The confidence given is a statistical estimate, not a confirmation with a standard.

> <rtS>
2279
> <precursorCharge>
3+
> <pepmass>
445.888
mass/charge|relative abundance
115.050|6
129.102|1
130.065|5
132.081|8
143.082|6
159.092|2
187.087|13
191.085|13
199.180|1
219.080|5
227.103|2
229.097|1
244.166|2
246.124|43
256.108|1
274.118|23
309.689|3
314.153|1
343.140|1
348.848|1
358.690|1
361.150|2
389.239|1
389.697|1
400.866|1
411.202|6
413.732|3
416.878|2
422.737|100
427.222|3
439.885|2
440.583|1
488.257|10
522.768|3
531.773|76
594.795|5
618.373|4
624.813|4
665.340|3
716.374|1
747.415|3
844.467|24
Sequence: SWSMPEFRAPK, probability 99%
Elemental formula: C61H90N16O16S; Calculated mass: 1334.6441 Da; Bonds covered: 7 of 10; Precursor neutral mass: 1334.642 Da; Order not shown by the fragments: F7-A9, P10-K11
Fragment ions: y1-H2O = 129.102; W immonium = 159.092; int SM-CO = 191.085; int SM = 219.080; int PE = 227.103; y2 = 244.166; a2 = 246.124; b2-H2O = 256.108; b2 = 274.118; y5++ = 309.689; b3-H2O = 343.140; b3 = 361.150; y7-H2O++ = 413.732; y10+++ = 416.878; y7++ = 422.737; p-H2O+++ = 439.885; y8++ = 488.257; y9-H2O++ = 522.768; y9++ = 531.773; y5 = 618.373; y10++ = 624.813; y6 = 747.415; y7 = 844.467

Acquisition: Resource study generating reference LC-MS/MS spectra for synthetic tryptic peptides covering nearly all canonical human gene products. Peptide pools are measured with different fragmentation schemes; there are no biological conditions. Tandem mass spectra were obtained by HCD. Origin: chemical peptide synthesis.